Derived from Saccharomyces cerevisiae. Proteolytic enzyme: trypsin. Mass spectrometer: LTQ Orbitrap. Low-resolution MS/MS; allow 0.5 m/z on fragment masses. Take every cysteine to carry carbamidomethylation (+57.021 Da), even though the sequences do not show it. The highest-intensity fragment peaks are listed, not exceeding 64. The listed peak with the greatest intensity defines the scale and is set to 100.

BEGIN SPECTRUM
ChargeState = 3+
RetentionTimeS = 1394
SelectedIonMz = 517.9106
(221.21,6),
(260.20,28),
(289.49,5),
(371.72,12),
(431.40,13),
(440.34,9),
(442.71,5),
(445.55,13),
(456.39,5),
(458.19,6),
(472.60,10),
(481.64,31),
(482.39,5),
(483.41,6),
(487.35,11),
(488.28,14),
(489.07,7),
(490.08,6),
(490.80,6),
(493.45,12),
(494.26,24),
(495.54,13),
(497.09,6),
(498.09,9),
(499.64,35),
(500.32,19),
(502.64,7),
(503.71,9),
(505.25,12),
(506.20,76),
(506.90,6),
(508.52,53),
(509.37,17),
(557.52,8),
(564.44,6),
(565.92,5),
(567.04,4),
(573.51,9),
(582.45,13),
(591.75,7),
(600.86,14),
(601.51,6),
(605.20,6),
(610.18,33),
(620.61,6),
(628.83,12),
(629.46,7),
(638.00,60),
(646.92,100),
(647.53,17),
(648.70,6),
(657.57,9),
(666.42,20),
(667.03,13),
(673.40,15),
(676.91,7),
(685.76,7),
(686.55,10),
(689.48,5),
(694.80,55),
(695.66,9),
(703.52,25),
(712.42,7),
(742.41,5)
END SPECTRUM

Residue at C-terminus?
Lysine, symbol K.

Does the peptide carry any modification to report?
None.

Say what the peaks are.
y2 at 260.20; y6 at 742.41; y6++ at 371.72; y7++ at 440.34; y8++ at 498.09; y10++ at 610.18; y11++ at 666.42; y12++ at 694.80; b2 at 221.21; b6 at 673.40; b8++ at 456.39; b10++ at 582.45; b11++ at 646.92; b12++ at 703.52; b11-H2O++ at 638.00

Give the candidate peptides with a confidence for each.
YGLSHDHTHDEIK [near certain, 99%]

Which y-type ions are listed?
y2, y6, y7, y8, y10, y11 and y12.